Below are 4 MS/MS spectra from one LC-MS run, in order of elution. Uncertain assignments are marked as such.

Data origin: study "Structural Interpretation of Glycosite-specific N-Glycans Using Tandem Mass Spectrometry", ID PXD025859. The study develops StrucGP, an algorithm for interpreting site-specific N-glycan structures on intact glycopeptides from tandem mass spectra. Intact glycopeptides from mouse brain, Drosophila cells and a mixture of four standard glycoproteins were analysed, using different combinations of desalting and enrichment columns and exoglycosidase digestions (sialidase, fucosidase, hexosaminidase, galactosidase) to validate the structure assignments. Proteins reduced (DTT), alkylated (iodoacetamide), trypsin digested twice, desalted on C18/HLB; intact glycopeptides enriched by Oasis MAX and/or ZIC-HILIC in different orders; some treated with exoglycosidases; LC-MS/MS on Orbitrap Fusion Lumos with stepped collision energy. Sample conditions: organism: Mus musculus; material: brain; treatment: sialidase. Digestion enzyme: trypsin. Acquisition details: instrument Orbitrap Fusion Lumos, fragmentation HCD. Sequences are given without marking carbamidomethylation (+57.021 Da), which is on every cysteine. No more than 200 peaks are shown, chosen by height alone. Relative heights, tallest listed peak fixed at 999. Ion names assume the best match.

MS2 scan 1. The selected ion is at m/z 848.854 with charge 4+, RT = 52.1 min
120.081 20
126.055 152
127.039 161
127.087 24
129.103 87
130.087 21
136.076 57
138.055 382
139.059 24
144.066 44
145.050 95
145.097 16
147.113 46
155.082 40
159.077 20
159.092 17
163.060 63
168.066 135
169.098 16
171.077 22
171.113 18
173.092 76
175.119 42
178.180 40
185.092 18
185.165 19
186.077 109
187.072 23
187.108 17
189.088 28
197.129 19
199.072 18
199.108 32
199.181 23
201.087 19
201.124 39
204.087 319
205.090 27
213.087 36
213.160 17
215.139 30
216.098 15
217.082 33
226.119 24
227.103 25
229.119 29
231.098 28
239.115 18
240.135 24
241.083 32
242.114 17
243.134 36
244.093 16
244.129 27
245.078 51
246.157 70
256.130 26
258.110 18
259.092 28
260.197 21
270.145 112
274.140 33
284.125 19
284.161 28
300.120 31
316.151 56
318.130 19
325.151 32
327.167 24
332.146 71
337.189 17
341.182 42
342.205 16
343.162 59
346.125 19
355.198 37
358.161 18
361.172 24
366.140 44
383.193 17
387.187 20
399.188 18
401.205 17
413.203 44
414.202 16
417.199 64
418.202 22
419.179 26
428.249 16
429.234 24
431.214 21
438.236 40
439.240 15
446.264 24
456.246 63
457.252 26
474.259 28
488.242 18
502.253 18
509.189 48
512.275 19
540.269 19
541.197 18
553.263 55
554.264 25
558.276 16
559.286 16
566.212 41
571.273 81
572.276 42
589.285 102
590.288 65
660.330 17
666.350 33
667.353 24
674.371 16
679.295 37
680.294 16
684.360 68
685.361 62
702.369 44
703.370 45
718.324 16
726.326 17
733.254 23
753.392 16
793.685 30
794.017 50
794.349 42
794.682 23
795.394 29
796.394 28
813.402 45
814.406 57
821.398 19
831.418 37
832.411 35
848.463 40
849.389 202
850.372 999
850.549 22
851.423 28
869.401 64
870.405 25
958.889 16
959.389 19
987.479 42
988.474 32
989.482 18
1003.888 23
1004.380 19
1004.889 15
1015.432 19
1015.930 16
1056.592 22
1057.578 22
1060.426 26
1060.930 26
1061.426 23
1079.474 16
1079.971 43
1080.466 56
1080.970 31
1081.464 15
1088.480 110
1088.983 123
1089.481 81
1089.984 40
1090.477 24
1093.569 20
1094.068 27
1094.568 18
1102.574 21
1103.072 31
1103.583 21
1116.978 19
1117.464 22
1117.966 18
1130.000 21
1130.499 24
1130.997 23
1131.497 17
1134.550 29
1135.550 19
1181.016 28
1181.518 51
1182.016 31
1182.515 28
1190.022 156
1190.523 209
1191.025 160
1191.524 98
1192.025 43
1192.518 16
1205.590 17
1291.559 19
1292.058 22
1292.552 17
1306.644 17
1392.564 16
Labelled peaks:
immonium F	120.081
y1-H2O	129.103
y1-NH3	130.087
oxonium HexNAc fragment	138.055
oxonium HexNAc fragment iso1	139.059
oxonium HexNAc fragment	144.066
y1	147.113
oxonium HexNAc-2H2O	168.066
oxonium HexNAc-H2O	186.077
oxonium HexNAc	204.087
oxonium HexNAc iso1	205.090
y2	260.197
oxonium HexHexNAc	366.140
y7-NH3++	417.199
Y1+++	793.685
Y1+++ iso1	794.017
Y1+++ iso2	794.349
Y1+++ iso3	794.682
y7-H2O	832.411
y8	987.479
Y0++	1088.480
Y0++ iso1	1088.983
Y0++ iso2	1089.481
Y0++ iso3	1089.984
y9	1134.550
y9 iso1	1135.550
Y1++	1190.022
Y1++ iso1	1190.523
Y1++ iso2	1191.025
Y1++ iso3	1191.524
Rank 1: WGCHSN[+1216.4229]QTAFHGCMELLK
Confidence: probable
Protein: Contactin-associated protein 1 (Cntnap1, O54991); Species: Mus musculus

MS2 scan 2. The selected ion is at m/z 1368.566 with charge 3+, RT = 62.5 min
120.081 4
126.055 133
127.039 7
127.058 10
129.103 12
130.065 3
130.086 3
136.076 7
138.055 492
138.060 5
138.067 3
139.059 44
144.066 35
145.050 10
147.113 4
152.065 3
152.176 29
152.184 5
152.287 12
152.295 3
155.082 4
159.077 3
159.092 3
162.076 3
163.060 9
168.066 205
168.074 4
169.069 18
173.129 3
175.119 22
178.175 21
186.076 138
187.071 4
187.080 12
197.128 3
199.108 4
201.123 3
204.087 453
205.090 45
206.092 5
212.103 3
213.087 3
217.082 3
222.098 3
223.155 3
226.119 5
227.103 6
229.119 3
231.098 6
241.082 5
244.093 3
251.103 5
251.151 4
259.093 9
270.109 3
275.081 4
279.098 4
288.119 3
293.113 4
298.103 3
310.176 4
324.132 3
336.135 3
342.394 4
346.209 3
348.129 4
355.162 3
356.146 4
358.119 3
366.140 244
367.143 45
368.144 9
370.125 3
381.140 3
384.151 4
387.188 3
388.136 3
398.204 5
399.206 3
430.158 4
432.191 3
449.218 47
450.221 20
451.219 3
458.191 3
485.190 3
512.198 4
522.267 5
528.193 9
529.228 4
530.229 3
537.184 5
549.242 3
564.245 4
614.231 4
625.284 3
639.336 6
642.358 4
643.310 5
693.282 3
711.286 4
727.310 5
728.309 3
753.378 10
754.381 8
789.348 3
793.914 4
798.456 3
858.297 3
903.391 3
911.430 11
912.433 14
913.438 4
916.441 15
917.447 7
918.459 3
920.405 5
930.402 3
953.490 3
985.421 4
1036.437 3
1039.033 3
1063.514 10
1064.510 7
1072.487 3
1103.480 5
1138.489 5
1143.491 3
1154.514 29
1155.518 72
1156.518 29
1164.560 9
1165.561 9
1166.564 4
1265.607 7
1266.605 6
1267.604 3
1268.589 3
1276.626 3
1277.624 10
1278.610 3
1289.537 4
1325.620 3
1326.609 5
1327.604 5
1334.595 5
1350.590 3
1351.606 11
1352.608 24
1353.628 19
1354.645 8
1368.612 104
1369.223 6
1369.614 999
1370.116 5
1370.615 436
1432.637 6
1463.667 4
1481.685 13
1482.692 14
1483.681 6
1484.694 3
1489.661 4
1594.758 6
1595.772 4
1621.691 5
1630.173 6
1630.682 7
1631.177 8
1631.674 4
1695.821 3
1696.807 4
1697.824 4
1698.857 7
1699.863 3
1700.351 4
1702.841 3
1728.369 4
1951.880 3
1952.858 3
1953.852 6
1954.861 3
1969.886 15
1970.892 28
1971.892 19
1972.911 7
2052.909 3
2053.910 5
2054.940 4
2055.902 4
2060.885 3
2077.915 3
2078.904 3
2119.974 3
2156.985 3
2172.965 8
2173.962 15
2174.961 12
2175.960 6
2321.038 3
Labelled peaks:
y1-H2O	129.103
immonium Y	136.076
oxonium HexNAc fragment	138.055
oxonium HexNAc fragment iso1	139.059
oxonium HexNAc fragment	144.066
oxonium HexNAc-2H2O	168.066
oxonium HexNAc-2H2O iso1	169.069
oxonium HexNAc-H2O	186.076
oxonium HexNAc-H2O iso1	187.080
int. DL-CO	201.123
oxonium HexNAc	204.087
oxonium HexNAc iso1	205.090
oxonium HexNAc iso2	206.092
int. ES	217.082
int. DL	229.119
oxonium HexHexNAc	366.140
oxonium HexHexNAc iso1	367.143
oxonium HexHexNAc iso2	368.144
oxonium Hex2HexNAc	528.193
y5	639.336
y6	753.378
y6 iso1	754.381
y7	916.441
y7 iso1	917.447
y7 iso2	918.459
y8	1063.514
y8 iso1	1064.510
y9	1164.560
y9 iso1	1165.561
y9 iso2	1166.564
y10	1265.607
y10 iso1	1266.605
y10 iso2	1267.604
y12	1481.685
y12 iso1	1482.692
y13	1594.758
y13 iso1	1595.772
Y0	1969.886
Y0 iso1	1970.892
Y0 iso2	1971.892
Y0 iso3	1972.911
Y1	2172.965
Y1 iso1	2173.962
Y1 iso2	2174.961
Y1 iso3	2175.960
Rank 1: NCTIESTTFYNTDLYK with an N-glycan of about 2134 Da, composition not settled
Confidence: probable

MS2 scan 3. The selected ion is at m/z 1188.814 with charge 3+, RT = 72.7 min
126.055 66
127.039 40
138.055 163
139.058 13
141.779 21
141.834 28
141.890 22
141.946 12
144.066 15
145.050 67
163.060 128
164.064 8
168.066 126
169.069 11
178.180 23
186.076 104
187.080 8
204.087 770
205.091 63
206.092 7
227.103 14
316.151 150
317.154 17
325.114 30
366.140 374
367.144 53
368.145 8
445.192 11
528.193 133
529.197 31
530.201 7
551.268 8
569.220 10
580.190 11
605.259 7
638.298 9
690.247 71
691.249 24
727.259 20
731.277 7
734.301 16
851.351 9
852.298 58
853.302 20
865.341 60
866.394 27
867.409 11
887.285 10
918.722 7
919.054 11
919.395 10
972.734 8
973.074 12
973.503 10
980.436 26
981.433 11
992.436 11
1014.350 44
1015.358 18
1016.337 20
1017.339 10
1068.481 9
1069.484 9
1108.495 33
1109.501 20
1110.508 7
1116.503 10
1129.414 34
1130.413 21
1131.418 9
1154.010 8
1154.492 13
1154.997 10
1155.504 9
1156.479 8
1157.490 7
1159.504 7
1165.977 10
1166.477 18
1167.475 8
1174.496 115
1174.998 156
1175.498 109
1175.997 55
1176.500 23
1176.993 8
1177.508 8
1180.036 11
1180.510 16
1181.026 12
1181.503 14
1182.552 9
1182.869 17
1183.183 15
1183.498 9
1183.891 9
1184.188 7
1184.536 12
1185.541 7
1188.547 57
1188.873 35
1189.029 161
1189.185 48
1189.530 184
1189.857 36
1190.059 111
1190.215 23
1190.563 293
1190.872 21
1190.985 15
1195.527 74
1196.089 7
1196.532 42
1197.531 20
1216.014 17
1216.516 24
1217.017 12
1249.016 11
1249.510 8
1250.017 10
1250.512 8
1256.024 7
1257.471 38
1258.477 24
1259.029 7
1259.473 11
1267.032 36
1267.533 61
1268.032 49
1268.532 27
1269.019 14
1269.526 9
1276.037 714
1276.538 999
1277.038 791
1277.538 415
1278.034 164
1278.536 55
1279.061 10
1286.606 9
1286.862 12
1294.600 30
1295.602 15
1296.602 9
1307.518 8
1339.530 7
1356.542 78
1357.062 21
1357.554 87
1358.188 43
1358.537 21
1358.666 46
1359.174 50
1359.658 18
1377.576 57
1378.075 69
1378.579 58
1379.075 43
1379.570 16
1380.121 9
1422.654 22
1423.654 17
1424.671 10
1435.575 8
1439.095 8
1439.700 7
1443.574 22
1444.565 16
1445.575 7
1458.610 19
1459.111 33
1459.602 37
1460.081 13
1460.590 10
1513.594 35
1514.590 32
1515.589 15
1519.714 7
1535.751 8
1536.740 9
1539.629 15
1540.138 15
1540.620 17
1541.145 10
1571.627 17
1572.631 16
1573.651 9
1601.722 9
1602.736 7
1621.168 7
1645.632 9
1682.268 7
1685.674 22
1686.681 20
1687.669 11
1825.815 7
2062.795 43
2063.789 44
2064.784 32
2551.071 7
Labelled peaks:
oxonium HexNAc fragment	138.055
oxonium HexNAc fragment iso1	139.058
oxonium HexNAc fragment	144.066
oxonium HexNAc-2H2O	168.066
oxonium HexNAc-2H2O iso1	169.069
oxonium HexNAc-H2O	186.076
oxonium HexNAc-H2O iso1	187.080
oxonium HexNAc	204.087
oxonium HexNAc iso1	205.091
oxonium HexNAc iso2	206.092
oxonium HexHexNAc	366.140
oxonium HexHexNAc iso1	367.144
oxonium HexHexNAc iso2	368.145
oxonium Hex2HexNAc	528.193
oxonium Hex2HexNAc iso1	529.197
oxonium Hex2HexNAc iso2	530.201
b5	580.190
b6	727.259
b7	887.285
Y3+++	972.734
Y3+++ iso1	973.074
y10	992.436
b8	1016.337
b8 iso1	1017.339
b9	1129.414
b9 iso1	1130.413
b9 iso2	1131.418
Y0++	1174.496
Y0++ iso1	1174.998
Y0++ iso2	1175.498
Y0++ iso3	1175.997
b10	1257.471
b10 iso1	1258.477
b10 iso2	1259.473
Y1++	1276.037
Y1++ iso1	1276.538
Y1++ iso2	1277.038
Y1++ iso3	1277.538
b11	1356.542
b11 iso1	1357.554
Y2++	1377.576
Y2++ iso1	1378.075
Y2++ iso2	1378.579
Y2++ iso3	1379.075
b12	1443.574
b12 iso1	1444.565
b12 iso2	1445.575
Y3++	1458.610
Y3++ iso1	1459.111
Y3++ iso2	1459.602
Y4++	1539.629
Y4++ iso1	1540.138
b14	1571.627
b14 iso1	1572.631
b15	1685.674
b15 iso1	1686.681
Rank 1: DEGDYFCELQVSGANPMSSNK carrying about 1216 Da of N-glycan of unsettled composition
Confidence: probable

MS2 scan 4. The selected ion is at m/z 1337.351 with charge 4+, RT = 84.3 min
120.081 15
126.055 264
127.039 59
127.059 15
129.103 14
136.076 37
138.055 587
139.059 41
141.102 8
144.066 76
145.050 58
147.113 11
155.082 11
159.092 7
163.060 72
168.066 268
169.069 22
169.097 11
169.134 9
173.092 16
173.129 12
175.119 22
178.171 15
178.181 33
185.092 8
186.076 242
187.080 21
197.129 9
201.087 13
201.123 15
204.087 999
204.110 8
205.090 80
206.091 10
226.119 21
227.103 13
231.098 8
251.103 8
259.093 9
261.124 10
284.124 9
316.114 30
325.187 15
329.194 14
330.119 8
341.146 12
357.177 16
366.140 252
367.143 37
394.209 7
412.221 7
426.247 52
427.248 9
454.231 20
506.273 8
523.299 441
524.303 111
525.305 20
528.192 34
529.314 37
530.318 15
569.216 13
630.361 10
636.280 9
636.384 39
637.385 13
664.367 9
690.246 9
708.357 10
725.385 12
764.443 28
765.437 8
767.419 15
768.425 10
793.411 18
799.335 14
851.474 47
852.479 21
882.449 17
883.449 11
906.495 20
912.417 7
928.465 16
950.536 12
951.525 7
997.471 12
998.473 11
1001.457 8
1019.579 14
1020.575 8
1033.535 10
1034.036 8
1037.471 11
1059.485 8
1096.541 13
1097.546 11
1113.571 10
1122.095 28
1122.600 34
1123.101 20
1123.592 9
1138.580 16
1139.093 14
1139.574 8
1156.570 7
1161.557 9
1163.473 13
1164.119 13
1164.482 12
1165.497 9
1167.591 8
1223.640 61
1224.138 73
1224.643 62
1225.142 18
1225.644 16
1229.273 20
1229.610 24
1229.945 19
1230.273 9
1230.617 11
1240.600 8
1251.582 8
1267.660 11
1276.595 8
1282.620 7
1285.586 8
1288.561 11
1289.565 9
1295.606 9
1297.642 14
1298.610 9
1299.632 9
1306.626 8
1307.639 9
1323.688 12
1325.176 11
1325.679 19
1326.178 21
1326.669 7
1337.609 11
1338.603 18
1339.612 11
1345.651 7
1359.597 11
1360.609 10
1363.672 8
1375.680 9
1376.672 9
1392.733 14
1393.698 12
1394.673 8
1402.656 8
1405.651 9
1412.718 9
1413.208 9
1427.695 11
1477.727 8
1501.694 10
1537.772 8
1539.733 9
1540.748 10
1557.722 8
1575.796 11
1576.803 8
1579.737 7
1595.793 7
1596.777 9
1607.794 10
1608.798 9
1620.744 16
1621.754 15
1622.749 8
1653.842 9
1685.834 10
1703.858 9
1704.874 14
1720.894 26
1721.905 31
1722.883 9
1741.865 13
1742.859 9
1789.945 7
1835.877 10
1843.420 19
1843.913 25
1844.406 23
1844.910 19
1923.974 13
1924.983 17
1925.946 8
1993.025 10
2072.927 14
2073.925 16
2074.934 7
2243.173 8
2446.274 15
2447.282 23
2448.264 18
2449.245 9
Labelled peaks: no assignments
Rank 1: none found